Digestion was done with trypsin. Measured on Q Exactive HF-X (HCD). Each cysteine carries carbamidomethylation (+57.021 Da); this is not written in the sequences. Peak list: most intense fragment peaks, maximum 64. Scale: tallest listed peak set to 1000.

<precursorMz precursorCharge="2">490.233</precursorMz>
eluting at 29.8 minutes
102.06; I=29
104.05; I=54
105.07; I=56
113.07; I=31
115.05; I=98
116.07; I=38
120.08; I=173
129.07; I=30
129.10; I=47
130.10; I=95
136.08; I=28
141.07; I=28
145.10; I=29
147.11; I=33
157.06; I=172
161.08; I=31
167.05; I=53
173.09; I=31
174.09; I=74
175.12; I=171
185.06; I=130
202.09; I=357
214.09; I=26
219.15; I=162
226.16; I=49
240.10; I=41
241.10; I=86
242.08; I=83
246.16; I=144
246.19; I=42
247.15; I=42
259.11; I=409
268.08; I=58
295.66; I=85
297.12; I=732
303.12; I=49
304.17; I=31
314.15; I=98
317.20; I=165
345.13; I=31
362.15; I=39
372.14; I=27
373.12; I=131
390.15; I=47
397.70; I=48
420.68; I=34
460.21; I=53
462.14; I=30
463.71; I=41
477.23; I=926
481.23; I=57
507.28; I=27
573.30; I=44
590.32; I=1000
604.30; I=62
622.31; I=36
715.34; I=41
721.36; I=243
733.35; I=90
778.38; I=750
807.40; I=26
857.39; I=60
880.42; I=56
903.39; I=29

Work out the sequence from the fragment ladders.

From precursor m/z 490.233 and charge 2+, the neutral mass comes to 978.451 Da.

The y series is read from the C-terminus and starts from water plus a proton (19.018):
y1 175.12: +156.10 = R
y2 246.16: +71.04 = A
y3 317.20: +71.04 = A
y4 477.23: +160.03 = C(+57.02)
y5 590.32: +113.09 = L/I
y6 721.36: +131.04 = M
y7 778.38: +57.02 = G
Difference between MH+ and the last y ion: 201.08 = a gap that fits N + S (order open)

b series, N-terminal residue first, counted from a proton (1.007):
b2 202.09: +201.08 = a gap that fits N + S (order open)
b3 259.11: +57.02 = G
b4 390.15: +131.04 = M

Together the steps give [gap 201.08]GMLCAAR, with each open stretch written as its mass. L = Leu or Ile.

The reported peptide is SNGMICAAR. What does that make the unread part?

- SN: calculated 201.075, observed 201.08
The peptide's calculated mass is 978.438 Da.

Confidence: secure, 99%
Identified fragments: y1 at 175.12 | y2 at 246.16 | y3 at 317.20 | y4 at 477.23 | y5 at 590.32 | y5^2 at 295.66 | y6 at 721.36 | y7 at 778.38 | b2 at 202.09 | b3 at 259.11 | b4 at 390.15 | y4-NH3 at 460.21 | b2-NH3 at 185.06 | b3-H2O at 241.10 | b3-NH3 at 242.08 | b4-H2O at 372.14 | b4-NH3 at 373.12 | a2 at 174.09 | a4 at 362.15 | precursor-H2O^2 at 481.23 | int(NGM) at 303.12 | Imm-M at 104.05